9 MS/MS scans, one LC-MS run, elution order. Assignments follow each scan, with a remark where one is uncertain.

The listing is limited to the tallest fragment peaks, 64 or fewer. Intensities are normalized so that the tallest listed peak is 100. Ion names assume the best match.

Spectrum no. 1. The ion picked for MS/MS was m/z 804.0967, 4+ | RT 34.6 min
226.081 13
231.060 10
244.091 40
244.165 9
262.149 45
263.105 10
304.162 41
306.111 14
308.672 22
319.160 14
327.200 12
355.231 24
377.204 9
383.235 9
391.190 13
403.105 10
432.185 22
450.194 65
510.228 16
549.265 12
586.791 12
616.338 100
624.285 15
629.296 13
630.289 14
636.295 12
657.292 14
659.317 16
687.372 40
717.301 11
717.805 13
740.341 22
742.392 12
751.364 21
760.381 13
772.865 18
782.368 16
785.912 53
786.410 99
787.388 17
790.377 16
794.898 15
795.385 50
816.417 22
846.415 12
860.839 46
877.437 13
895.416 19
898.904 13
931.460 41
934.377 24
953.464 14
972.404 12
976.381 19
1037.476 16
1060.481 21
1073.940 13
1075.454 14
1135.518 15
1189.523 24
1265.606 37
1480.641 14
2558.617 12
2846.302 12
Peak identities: 262.149 y(2)+, 391.190 y(3)+, 616.338 y(5)+, 308.672 y(5)++, 687.372 y(6)+, 816.417 y(7)+, 1060.481 y(9)+, 1189.523 y(10)+, 717.301 y(12)++, 860.839 y(15)++, 934.377 y(16)++, 304.162 internal VFG, 403.105 internal GDDD, 717.805 y(12)++ iso1
Assignment: AAKPEEKDDFDVFGDDDEEEDEAPKESR at M+1
Certainty: 90%
Modifications: none
Molecular formula: C134H198N34O58

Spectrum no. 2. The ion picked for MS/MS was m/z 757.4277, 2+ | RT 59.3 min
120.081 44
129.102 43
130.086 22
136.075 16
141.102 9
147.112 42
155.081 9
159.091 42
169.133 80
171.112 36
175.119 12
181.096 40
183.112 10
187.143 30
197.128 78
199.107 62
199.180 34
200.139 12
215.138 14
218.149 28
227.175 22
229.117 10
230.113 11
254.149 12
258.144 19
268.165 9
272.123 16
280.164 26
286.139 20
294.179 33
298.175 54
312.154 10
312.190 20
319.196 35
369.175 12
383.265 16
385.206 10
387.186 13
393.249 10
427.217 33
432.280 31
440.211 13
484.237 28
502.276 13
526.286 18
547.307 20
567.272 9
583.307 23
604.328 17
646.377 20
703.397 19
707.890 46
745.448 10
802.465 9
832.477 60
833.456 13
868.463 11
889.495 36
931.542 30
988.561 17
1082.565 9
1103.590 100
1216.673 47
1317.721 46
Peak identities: 147.112 y(1)+, 218.149 y(2)+, 319.196 y(3)+, 432.280 y(4)+, 604.328 y(5)+, 703.397 y(6)+, 802.465 y(7)+, 889.495 y(8)+, 988.561 y(9)+, 1103.590 y(10)+, 1216.673 y(11)+, 1317.721 y(12)+, 707.890 y(13)++, 197.128 b(2)+, 298.175 b(3)+, 526.286 b(5)+, 1082.565 b(10)+, 129.102 y(1)-H2O+, 130.086 y(1)-NH3+, 200.139 y(2)-H2O+, 280.164 b(3)-H2O+, 393.249 b(4)-H2O+, 169.133 a(2)+, 171.112 internal PT-CO, 181.096 internal PT-H2O, 187.143 internal TI-CO, 199.107 internal PT, 215.138 internal TI, 229.117 internal ID, 258.144 internal D[+57.0215]L-CO, 272.123 internal VD[+57.0215], 286.139 internal D[+57.0215]L, 294.179 internal PTI-H2O, 312.190 internal PTI, 369.175 internal D[+57.0215]LT-H2O, 385.206 internal VD[+57.0215]L, 387.186 internal D[+57.0215]LT, 427.217 internal PTID
Assignment: VPTIDVSVVD[+57.0215]LTAK
Certainty: 40%
Next best: VPTID[+57.0215]VSVVDLTAK (30%)

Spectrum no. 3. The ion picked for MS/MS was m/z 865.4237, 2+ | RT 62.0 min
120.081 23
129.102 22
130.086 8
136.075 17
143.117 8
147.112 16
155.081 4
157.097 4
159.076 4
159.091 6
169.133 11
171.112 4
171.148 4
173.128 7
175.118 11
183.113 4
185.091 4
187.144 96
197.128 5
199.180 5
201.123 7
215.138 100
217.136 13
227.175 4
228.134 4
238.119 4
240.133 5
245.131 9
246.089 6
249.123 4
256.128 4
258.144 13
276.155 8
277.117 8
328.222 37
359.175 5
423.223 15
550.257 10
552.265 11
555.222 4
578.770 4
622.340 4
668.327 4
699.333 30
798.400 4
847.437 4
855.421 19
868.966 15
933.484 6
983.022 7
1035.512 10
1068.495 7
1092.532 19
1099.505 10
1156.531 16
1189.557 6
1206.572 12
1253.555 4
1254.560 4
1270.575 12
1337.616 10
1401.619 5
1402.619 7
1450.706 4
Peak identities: 147.112 y(1)+, 276.155 y(2)+, 423.223 y(3)+, 552.265 y(4)+, 699.333 y(5)+, 798.400 y(6)+, 855.421 y(7)+, 1099.505 y(9)+, 550.257 y(9)++, 1156.531 y(10)+, 578.770 y(10)++, 1270.575 y(11)+, 1401.619 y(12)+, 215.138 b(2)+, 328.222 b(3)+, 129.102 y(1)-H2O+, 130.086 y(1)-NH3+, 258.144 y(2)-H2O+, 1035.512 y(9)-CH4SO+, 1092.532 y(10)-CH4SO+, 1206.572 y(11)-CH4SO+, 1253.555 y(11)-NH3+, 1337.616 y(12)-CH4SO+, 1450.706 y(13)-CH4SO+, 197.128 b(2)-H2O+, 187.144 a(2)+, 155.081 internal GP, 157.097 internal GV, 199.180 internal II-CO, 217.136 internal IM-CO, 227.175 internal II, 245.131 internal IM, 246.089 internal MN, 249.123 internal FE-CO, 277.117 internal FE, 359.175 internal IMN, 120.081 immonium F, 1254.560 y(11)-NH3+ iso1, 1402.619 y(12)+ iso1
Assignment: TIIMNGPM[+15.9949]GVFEFEK at M+1
Certainty: 95%
Next best: TIIMNGP[+15.9949]MGVFEFEK at M+1 (5%)
Modifications: oxidation on M8
Molecular formula: C78H121N17O23S2

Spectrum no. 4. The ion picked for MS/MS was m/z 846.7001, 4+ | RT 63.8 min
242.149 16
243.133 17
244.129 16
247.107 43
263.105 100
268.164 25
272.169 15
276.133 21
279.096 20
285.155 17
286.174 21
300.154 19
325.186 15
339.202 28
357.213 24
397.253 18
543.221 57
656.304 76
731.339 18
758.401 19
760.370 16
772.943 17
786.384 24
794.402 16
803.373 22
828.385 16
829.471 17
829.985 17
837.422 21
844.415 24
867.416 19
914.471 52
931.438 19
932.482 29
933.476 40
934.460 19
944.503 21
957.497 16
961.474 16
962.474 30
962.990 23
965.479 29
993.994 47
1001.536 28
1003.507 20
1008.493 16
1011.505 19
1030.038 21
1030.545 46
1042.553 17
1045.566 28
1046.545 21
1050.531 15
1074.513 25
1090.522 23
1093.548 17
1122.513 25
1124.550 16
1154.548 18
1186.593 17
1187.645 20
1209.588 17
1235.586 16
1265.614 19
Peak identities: 397.253 y(3)+, 914.471 y(8)+, 1042.553 y(9)+, 867.416 y(15)++, 965.479 y(17)++, 993.994 y(18)++, 1050.531 y(19)++, 286.174 b(3)+, 357.213 b(4)+, 933.476 y(17)-CH4SO++, 268.164 b(3)-H2O+, 339.202 b(4)-H2O+
Assignment: AITAIVNIGIGGSDLGPVM[+15.9949]AC[+57.0215]EALKPYAADHLK at M+2
Certainty: 85%
Modifications: oxidation on M19 and carbamidomethylation on C21
Molecular formula: C149H245N39O46S2

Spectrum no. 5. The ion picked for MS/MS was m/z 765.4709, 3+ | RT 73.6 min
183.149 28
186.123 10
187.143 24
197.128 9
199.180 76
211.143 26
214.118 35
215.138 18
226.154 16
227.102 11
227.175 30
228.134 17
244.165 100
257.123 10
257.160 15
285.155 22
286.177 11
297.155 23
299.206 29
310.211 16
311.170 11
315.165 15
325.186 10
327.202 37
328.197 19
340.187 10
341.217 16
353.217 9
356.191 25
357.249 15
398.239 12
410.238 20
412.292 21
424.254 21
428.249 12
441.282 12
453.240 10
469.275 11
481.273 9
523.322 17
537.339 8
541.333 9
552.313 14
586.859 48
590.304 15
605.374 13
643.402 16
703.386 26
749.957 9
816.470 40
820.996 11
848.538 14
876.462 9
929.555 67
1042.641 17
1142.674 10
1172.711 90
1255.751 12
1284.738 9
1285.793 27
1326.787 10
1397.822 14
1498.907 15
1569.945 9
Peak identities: 244.165 y(2)+, 357.249 y(3)+, 848.538 y(7)+, 1172.711 y(10)+, 586.859 y(10)++, 1285.793 y(11)+, 643.402 y(11)++, 1498.907 y(14)+, 749.957 y(14)++, 1569.945 y(15)+, 820.996 y(16)++, 227.175 b(2)+, 341.217 b(4)+, 541.333 b(6)+, 226.154 y(2)-H2O+, 523.322 b(6)-H2O+, 199.180 a(2)+, 214.118 internal GGV, 228.134 internal LGG, 257.123 internal AAGG, 285.155 internal AGGV, 286.177 internal TIA, 310.211 internal VLP, 315.165 internal GGVT, 325.186 internal LPN, 327.202 internal LGGV, 424.254 internal VLPN, 590.304 internal PNIH[+57.0215]A, 703.386 internal PNIH[+57.0215]AI
Assignment: LLGGVTIAAGGVLPNIH[+57.0215]AILLPK
Certainty: 70%

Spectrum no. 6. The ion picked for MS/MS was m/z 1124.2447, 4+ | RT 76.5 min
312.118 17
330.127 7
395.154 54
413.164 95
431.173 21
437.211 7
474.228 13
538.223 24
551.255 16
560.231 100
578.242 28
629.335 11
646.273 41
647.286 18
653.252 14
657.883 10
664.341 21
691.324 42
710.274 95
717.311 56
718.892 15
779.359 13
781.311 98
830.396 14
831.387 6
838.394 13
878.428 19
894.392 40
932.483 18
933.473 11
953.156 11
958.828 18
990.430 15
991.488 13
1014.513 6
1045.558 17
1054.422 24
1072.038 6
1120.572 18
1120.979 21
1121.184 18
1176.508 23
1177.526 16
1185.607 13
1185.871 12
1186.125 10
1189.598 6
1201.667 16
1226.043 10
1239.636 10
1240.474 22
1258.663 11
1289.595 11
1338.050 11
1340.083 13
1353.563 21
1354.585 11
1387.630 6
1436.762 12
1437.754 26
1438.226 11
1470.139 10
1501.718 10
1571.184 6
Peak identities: none
Assignment: no reliable match

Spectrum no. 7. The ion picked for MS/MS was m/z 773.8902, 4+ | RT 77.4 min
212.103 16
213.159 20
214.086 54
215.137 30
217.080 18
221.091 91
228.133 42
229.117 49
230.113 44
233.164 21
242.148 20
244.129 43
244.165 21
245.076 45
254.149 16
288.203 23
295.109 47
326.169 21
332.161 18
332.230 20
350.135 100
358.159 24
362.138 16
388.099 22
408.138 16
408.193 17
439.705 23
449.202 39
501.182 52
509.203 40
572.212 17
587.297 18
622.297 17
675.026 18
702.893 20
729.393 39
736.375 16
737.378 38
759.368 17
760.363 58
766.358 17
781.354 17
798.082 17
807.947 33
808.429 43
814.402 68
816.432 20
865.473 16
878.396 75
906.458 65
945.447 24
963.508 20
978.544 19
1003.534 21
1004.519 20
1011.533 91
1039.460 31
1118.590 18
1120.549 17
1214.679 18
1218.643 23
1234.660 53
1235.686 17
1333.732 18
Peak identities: 332.230 y(3)+, 737.378 y(6)+, 865.473 y(7)+, 978.544 y(8)+, 1234.660 y(10)+, 1333.732 y(11)+, 702.893 y(12)++, 906.458 y(15)++, 1011.533 y(17)++, 1118.590 y(19)++, 221.091 b(2)+, 350.135 b(3)+, 449.202 b(4)+, 326.169 internal DPI, 358.159 internal IDE, 362.138 internal M[+15.9949]VD, 408.138 internal DEY, 408.193 internal LFM[+15.9949], 509.203 internal FM[+15.9949]VD
Assignment: GYEVLFM[+15.9949]VDPIDEYAVQQLKEFEGKK at M+1
Certainty: 98%
Modifications: oxidation on M7
Molecular formula: C142H215N31O44S

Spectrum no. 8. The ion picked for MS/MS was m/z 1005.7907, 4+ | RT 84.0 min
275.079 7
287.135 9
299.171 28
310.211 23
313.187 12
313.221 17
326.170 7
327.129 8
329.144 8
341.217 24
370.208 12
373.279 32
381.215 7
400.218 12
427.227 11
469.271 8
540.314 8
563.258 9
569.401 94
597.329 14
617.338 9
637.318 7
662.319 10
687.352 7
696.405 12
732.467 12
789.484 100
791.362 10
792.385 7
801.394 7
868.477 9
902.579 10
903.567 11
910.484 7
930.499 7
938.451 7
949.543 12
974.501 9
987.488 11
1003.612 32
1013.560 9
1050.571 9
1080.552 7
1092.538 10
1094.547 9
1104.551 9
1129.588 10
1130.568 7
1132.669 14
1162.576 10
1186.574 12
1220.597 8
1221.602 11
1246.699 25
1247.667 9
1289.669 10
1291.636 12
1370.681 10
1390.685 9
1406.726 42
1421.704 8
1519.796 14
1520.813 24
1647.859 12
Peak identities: 373.279 y(3)+, 569.401 y(5)+, 732.467 y(6)+, 789.484 y(7)+, 902.579 y(8)+, 1003.612 y(9)+, 1132.669 y(10)+, 1246.699 y(11)+, 1406.726 y(12)+, 1519.796 y(13)+, 1647.859 y(14)+, 341.217 b(4)+, 469.271 b(5)+, 540.314 b(6)+, 597.329 b(7)+, 696.405 b(8)+, 868.477 b(10)+, 687.352 b(15)++, 1129.588 b(24)++, 949.543 b(11)-H2O+, 313.221 a(4)+, 275.079 internal C[+57.0215]N, 287.135 internal SQA, 299.171 internal AVQ, 310.211 internal PVL, 313.187 internal QAL, 370.208 internal AVQA, 400.218 internal LSQA, 563.258 internal PGHDGV
Assignment: AVAVQAGVATVPGHDGVVETLSQALQLC[+57.0215]NETIGYPVLLK at M+2
Certainty: 99%
Modifications: carbamidomethylation on C28
Molecular formula: C178H293N47O56S

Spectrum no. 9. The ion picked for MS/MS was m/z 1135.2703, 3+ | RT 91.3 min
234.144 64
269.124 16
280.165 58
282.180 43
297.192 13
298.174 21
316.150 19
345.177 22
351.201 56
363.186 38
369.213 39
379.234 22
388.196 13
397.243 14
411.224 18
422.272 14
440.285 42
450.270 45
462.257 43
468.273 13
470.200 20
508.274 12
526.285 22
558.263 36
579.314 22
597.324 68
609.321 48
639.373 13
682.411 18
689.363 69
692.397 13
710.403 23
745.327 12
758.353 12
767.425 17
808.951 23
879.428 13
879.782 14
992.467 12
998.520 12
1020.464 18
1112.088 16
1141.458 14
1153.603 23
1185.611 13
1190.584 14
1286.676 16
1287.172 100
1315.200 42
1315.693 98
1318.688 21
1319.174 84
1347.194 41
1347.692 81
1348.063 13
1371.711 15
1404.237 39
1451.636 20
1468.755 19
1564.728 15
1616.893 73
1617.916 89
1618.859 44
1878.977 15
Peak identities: 234.144 y(2)+, 363.186 y(3)+, 462.257 y(4)+, 609.321 y(5)+, 1616.893 y(14)+, 808.951 y(14)++, 1878.977 y(16)+, 1318.688 y(23)++, 1347.194 y(24)++, 282.180 b(3)+, 369.213 b(4)+, 468.273 b(5)+, 597.324 b(6)+, 710.403 b(7)+, 767.425 b(8)+, 345.177 y(3)-H2O+, 1286.676 y(23)-CH4SO++, 351.201 b(4)-H2O+, 450.270 b(5)-H2O+, 579.314 b(6)-H2O+, 692.397 b(7)-H2O+, 1112.088 b(21)-H2O++, 440.285 a(5)+, 682.411 a(7)+, 280.165 internal PLS-H2O, 298.174 internal PLS, 316.150 internal SVE, 397.243 internal PLSV, 526.285 internal PLSVE, 1287.172 y(23)-CH4SO++ iso1, 1347.692 y(24)++ iso1
Assignment: APLSVELGPGIM[+15.9949]ETIFDGIQRPLETIFVESK at M+1
Certainty: 55%
Next best: APLSVELGP[+15.9949]GIMETIFDGIQRPLETIFVESK at M+1 (35%)

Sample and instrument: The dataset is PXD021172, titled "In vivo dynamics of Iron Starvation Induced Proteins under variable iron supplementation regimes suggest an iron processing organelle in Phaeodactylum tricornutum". Sample: Phaeodactylum tricornutum. Conditions of this sample: material: cells. Protease used: trypsin. Instrument | Q Exactive Plus.